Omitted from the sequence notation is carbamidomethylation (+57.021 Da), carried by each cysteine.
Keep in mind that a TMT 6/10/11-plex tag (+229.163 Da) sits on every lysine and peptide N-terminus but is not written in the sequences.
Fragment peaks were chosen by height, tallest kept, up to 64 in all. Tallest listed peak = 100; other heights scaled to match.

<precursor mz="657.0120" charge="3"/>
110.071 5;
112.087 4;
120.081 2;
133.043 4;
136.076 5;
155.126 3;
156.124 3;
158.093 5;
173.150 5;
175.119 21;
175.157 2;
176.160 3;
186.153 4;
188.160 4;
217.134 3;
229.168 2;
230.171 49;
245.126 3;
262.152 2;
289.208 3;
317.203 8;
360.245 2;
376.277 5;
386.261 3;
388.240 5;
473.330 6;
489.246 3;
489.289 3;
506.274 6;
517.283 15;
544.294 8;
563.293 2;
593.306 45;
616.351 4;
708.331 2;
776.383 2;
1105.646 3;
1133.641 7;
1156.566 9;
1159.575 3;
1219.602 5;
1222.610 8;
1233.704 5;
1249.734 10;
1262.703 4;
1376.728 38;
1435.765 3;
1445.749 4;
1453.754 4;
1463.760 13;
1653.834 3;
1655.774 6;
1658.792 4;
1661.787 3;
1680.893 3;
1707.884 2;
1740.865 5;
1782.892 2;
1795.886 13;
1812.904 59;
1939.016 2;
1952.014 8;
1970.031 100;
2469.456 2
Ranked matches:
1) SAEVCKQDSPFSR [almost certain, 99%]
PTMs: only the fixed ones
Molecular formula: C78[13C]8H139N21[15N]2O27S
Bonds covered: 11 of 12
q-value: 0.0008
Species: Homo sapiens
Measured neutral mass: 1968.014 Da
Stretches of unproven order: P10-F11
Peak annotations: R-NH3 immonium (112.087) | F immonium (120.081) | C(cam) immonium (133.043) | y1-NH3+ (158.093) | y1+ (175.119) | tag ion (230.171) | y2-NH3+ (245.126) | y2+ (262.152) | a1+ (289.208) | b1+ (317.203) | a2+ (360.245) | b2+ (388.240) | y4-NH3+ (489.246) | a3+ (489.289) | y4+ (506.274) | b3+ (517.283) | y5+ (593.306) | b4+ (616.351) | y6+ (708.331) | b5+ (776.383) | a6+ (1105.646) | b6+ (1133.641) | b8+ (1376.728) | a9+ (1435.765) | b9-H2O+ (1445.749) | b9+ (1463.760) | b11+ (1707.884)

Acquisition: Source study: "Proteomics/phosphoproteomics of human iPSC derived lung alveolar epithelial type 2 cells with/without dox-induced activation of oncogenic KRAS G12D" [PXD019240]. Taxonomy: Homo sapiens. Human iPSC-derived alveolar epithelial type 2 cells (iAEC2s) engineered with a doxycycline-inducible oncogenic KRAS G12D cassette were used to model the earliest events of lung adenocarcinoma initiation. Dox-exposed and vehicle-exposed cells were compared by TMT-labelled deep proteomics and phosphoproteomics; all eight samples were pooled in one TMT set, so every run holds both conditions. Conditions of this sample: strain: iPSC line with NKX2-1 GFP and SFTPC tdTomato reporters; material: iPSC-derived alveolar epithelial type 2 cells; genotype: doxycycline-inducible KRAS G12D in AAVS1; extract: whole proteome; tmt mix: doxycycline vs vehicle. The proteins were cleaved with trypsin. MS/MS acquired on Q Exactive HF-X. Fragment peaks have been charge-reduced to 1+ wherever their charge could be determined.